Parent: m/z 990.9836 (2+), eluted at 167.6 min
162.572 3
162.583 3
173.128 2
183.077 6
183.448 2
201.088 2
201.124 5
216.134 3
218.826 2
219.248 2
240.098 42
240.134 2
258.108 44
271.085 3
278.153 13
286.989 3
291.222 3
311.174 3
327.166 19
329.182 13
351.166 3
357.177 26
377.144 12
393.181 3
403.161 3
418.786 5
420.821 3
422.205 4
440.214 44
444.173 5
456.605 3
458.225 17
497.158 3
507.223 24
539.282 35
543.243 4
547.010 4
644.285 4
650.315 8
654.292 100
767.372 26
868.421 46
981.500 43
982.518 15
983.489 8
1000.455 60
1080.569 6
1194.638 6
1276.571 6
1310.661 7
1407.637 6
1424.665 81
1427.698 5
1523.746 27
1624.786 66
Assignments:
mz,ion
278.153,y2
393.181,y3
507.223,y4
654.292,y5
767.372,y6
868.421,y7
981.500,y8
1080.569,y9
1424.665,y12
1523.746,y13
1624.786,y14
201.088,b2
258.108,b3
357.177,b4
458.225,b5
1000.455,b10
1407.637,y12-NH3
183.077,b2-H2O
240.098,b3-H2O
440.214,b5-H2O
539.282,b6-H2O
1310.661,b13-NH3
329.182,a4
173.128,internal VT-CO
201.124,internal VT
377.144,internal FND
444.173,internal VDDN
Top candidate: [Acetyl]-ASGVTVDDNVLTIFNDMK - almost certain
Modified residues: acetylation on the N-terminus | Monoisotopic mass: 1979.9510 Da | Precursor error: +0.8 ppm | Bonds covered: 13 of 17 | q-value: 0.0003 | Protein match: Cofilin-1 (cfl1, A0A6P6L9Z3) | Residues: 2-19 | Neutral mass: 1979.953 Da | Order not fixed by the main ion series: A1-S2, D7-N9, M17-K18

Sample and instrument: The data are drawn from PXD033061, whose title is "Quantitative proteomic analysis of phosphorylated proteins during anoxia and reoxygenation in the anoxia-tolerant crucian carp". The biological material was derived from Carassius carassius. Conditions of this sample: material: brain; extract: phosphopeptides (TiO2 enrichment). Enzyme: trypsin. Instrument: Q Exactive.